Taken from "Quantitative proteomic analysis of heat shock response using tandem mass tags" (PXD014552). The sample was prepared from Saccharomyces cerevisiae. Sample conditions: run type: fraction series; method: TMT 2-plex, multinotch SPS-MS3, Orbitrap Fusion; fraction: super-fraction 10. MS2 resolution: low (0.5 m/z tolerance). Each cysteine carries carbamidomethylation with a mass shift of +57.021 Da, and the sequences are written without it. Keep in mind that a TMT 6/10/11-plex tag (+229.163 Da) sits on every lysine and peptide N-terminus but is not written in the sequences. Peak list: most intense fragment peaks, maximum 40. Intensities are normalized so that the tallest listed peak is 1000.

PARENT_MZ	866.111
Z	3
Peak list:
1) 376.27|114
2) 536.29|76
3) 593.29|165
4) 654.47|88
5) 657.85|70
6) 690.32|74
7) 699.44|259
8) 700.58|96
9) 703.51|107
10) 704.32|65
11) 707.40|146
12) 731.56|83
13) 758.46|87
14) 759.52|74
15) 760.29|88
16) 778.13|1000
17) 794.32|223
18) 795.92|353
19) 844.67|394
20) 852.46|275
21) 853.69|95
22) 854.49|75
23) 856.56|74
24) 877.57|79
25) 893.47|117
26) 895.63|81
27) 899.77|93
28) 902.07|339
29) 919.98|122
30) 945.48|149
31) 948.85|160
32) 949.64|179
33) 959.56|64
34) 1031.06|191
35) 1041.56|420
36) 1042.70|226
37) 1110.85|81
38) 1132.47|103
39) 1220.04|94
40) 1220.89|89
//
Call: no peptide assigned
Precursor neutral mass: 2595.311 Da